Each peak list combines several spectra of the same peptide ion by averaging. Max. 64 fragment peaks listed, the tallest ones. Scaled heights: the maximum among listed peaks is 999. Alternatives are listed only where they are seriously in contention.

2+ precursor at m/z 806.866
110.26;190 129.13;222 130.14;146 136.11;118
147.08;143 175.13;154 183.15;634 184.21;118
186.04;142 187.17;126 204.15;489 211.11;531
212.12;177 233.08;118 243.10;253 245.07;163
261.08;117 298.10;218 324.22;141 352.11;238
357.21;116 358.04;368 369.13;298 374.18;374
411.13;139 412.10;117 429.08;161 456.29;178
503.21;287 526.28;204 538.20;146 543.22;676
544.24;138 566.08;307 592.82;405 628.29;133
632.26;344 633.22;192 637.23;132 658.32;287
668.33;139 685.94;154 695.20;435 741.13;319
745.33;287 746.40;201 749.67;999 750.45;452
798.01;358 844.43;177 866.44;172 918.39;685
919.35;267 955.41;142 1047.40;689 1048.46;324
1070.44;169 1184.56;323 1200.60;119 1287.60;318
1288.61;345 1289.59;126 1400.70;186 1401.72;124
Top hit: [+42.0106]-AEDAHELFDSSPPR - 0.99
Mods: acetylation on the N-terminus
Elemental formula: C69H101N19O26
Share of listed intensity explained: 45%
Order taken from the database: A1-E2, L7-F8
What each peak is:
110.26;190[?] 129.13;222[?] 130.14;146[?] 136.11;118[?]
147.08;143[?] 175.13;154[y1] 183.15;634[?] 184.21;118[?]
186.04;142[?] 187.17;126[?] 204.15;489[?] 211.11;531[?]
212.12;177[?] 233.08;118[?] 243.10;253[b2] 245.07;163[?]
261.08;117[?] 298.10;218[?] 324.22;141[?] 352.11;238[y3-NH3]
357.21;116[?] 358.04;368[b3] 369.13;298[y3] 374.18;374[?]
411.13;139[b4-H2O] 412.10;117[?] 429.08;161[b4] 456.29;178[y4]
503.21;287[?] 526.28;204[y5-NH3] 538.20;146[a5] 543.22;676[y5]
544.24;138[y5 iso1] 566.08;307[b5] 592.82;405[y10++] 628.29;133[y11++]
632.26;344[?] 633.22;192[?] 637.23;132[?] 658.32;287[y6]
668.33;139[?] 685.94;154[y12++] 695.20;435[b6] 741.13;319[?]
745.33;287[?] 746.40;201[?] 749.67;999[?] 750.45;452[?]
798.01;358[precursor-H2O++] 844.43;177[?] 866.44;172[?] 918.39;685[y8]
919.35;267[y8 iso1] 955.41;142[b8] 1047.40;689[y9] 1048.46;324[y9 iso1]
1070.44;169[b9] 1184.56;323[y10] 1200.60;119[?] 1287.60;318[?]
1288.61;345[?] 1289.59;126[?] 1400.70;186[?] 1401.72;124[?]

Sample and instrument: organism=Zea mays. The experiment used HCD for fragmentation. Low-resolution MS/MS; allow 0.5 m/z on fragment masses.